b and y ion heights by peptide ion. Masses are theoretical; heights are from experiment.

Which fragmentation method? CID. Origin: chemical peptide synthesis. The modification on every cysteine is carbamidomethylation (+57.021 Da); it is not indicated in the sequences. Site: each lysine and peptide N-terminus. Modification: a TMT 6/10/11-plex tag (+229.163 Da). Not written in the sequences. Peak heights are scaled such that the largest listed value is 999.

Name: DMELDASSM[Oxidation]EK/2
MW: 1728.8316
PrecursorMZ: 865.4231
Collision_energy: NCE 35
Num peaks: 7
345.197 10 b1
376.276 10 y1
605.280 20 b3
718.364 10 b4
833.391 999 b5
897.455 40 y6
904.428 10 b6

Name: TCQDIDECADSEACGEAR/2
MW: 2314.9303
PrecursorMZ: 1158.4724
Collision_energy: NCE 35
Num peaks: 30
331.218 10 b1
432.220 20 y4
491.249 40 b2
592.251 50 y5
619.307 60 b3
663.288 210 y6
734.334 649 b4
735.267 100 y13²⁺
792.331 30 y7
847.418 120 b5
879.362 999 y8
962.445 749 b6
994.389 100 y9
1065.427 70 y10
1091.488 160 b7
1225.457 150 y11
1251.518 70 b8
1322.555 60 b9
1354.500 609 y12
1437.582 709 b10
1469.527 180 y13
1524.614 30 b11
1582.611 420 y14
1653.657 120 b12
1697.638 70 y15
1724.694 50 b13
1825.696 10 y16
1884.725 20 b14
1941.746 10 b15
1985.727 50 y17

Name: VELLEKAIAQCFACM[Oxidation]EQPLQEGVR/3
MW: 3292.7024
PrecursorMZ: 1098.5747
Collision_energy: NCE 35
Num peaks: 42
331.209 50 y3
458.281 100 b2
460.251 100 y4
571.365 100 b3
585.879 150 b6²⁺
588.310 100 y5
621.397 350 b7²⁺
677.939 450 b8²⁺
684.449 100 b4
713.458 350 b9²⁺
777.487 400 b10²⁺
798.447 899 y7
813.492 100 b5
857.502 250 b11²⁺
926.505 250 y8
931.036 300 b12²⁺
966.555 549 b13²⁺
1046.570 300 b14²⁺
1055.548 150 y9
1062.487 50 y18²⁺
1120.088 100 b15²⁺
1170.750 100 b6
1184.609 350 b16²⁺
1202.583 100 y10
1241.116 50 y19²⁺
1241.787 200 b7
1248.639 999 b17²⁺
1353.707 200 b19²⁺
1354.871 250 b8
1362.614 200 y11
1417.736 200 b20²⁺
1418.721 200 y22²⁺
1425.908 150 b9
1433.651 150 y12
1482.258 200 b21²⁺
1483.243 250 y23²⁺
1553.967 100 b10
1560.303 250 b23²⁺
1580.720 100 y13
1740.750 50 y14
1932.103 50 b13
1939.846 100 y16

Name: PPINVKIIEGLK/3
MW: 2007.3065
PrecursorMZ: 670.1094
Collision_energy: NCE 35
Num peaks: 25
376.276 230 y1
489.360 100 y2
537.360 70 b3
546.381 689 y3
554.368 769 b6²⁺
610.910 809 b7²⁺
629.929 200 y7²⁺
651.403 170 b4
675.424 250 y4
679.463 60 y8²⁺
731.974 999 b9²⁺
736.484 150 y9²⁺
750.471 80 b5
760.484 200 b10²⁺
788.508 380 y5
793.026 30 y10²⁺
817.026 280 b11²⁺
841.553 739 y11²⁺
901.592 200 y6
1107.729 10 b6
1258.850 30 y7
1333.897 10 b8
1357.918 10 y8
1462.940 10 b9
1682.098 10 y11